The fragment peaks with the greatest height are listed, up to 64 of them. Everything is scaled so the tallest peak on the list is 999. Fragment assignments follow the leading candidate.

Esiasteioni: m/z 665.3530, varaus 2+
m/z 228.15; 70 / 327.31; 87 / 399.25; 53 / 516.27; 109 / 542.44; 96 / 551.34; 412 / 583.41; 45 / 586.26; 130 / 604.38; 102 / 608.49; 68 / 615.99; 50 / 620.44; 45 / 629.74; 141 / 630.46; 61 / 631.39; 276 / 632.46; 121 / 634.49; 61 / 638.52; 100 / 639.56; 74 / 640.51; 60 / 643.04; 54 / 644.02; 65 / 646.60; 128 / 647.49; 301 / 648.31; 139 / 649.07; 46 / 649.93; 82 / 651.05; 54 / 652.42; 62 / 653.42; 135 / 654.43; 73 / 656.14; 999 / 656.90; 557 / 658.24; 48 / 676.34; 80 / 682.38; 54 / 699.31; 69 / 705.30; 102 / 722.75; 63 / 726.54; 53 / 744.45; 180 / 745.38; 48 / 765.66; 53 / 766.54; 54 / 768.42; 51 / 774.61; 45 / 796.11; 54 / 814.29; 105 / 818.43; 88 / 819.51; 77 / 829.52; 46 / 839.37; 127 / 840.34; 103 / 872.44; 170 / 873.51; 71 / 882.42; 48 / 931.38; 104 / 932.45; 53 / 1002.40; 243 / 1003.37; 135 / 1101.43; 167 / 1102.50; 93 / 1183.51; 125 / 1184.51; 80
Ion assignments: 516.27 (y4); 542.44 (y9-18^2+); 551.34 (y9^2+); 586.26 (b5); 631.39 (y5); 632.46 (y5 13C); 656.14 (precursor-18^2+); 682.38 (b6-17); 699.31 (b6); 744.45 (y6); 745.38 (y6 13C); 814.29 (b7); 872.44 (y7); 873.51 (y7 13C); 1101.43 (y9); 1102.50 (y9 13C); 1183.51 (b10); 1184.51 (b10 13C)
Likeliest peptide: IDTQQLDQQIK (confidence 0.99)
Chemical formula: C56H96N16O21 | Share of listed intensity explained: 43% | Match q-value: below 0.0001 | Precursor neutral mass: 1328.691 Da | Residues the ladder does not order: I1-D2, T3-Q4, Q8-I10

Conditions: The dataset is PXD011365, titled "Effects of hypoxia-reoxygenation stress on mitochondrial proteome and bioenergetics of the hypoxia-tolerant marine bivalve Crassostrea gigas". The sample analysed here came from Magallana gigas. The sample: material: gill mitochondria; extract: phosphoprotein-enriched mitochondrial proteins. The enzyme used for digestion was trypsin. Low-resolution MS/MS; allow 0.5 m/z on fragment masses.